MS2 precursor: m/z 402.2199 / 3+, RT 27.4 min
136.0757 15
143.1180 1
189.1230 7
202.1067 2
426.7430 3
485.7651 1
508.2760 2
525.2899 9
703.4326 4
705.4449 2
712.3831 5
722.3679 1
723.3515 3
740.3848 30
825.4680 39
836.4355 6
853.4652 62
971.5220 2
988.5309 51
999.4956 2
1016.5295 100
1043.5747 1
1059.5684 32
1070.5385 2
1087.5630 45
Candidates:
  RPRDSQLYAV: 0.99
Modifications: none; Chemical formula: C52H85N17O16; Precursor error: +1.5 ppm; Explained intensity: 96%; Source protein: Small ribosomal subunit protein mS34 (MRPS34, P82930); Location: 27-36; Order not fixed by the main ion series: R1-D4, S5-Q6
Fragment matches:
immonium Y	136.0757
y2	189.1230
b4	525.2899
a6	712.3831
b6-H2O	722.3679
b6-NH3	723.3515
b6	740.3848
a7	825.4680
b7-NH3	836.4355
b7	853.4652
a8	988.5309
b8-NH3	999.4956
b8	1016.5295
a9	1059.5684
b9-NH3	1070.5385
b9	1087.5630

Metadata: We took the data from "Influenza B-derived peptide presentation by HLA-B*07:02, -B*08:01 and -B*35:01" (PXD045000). The sample originates from Homo sapiens. Recorded for this sample: strain: C1R.B*07:02; material: B-lymphoblastoid cells; genotype: transfected with HLA-B*07:02; treatment: uninfected; extract: HLA class I peptides immunopurified with W6/32 antibody; fraction: pool 3. Digestion protocol: none (no protease). Which instrument? Q Exactive.